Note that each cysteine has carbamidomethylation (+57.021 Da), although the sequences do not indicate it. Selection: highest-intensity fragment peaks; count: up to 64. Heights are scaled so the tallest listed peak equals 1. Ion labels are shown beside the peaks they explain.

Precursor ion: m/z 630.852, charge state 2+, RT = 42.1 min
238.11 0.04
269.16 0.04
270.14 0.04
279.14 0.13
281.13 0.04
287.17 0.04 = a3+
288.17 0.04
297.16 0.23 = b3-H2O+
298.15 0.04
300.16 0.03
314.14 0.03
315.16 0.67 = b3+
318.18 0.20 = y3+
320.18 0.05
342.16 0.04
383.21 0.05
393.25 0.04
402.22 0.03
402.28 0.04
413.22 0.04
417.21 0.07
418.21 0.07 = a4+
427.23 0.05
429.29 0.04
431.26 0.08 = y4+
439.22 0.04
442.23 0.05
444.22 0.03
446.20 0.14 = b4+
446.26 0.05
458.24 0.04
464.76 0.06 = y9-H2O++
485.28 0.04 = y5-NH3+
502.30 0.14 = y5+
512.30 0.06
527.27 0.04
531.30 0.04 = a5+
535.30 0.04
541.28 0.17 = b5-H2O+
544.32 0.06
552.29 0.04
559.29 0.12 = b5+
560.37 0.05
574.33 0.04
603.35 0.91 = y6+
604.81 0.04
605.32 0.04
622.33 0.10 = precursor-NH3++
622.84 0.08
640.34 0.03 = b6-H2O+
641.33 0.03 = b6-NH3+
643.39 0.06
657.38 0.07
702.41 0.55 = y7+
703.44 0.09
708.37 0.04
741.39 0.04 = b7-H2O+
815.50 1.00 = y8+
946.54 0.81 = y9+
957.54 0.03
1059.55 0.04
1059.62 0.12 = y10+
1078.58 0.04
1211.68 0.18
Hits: {"NSLMLVTALNGK": 0.99}
Elemental formula: C54H97N15O17S; Calculated mass: 1259.6908 Da; Explained intensity: 73%; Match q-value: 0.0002; Protein match: Fumarate hydratase class II (fumC, Q9A6I5); Position in protein: 404-415; Termini: one end was not made by the enzyme

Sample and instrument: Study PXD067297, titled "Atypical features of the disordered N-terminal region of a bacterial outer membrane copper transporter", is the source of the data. Sampled organism(s): Caulobacter vibrioides NA1000. Conditions of this sample: strain: NA1000; medium: PYE. Digestion enzyme: trypsin. The experiment used timsTOF Pro as its mass spectrometer.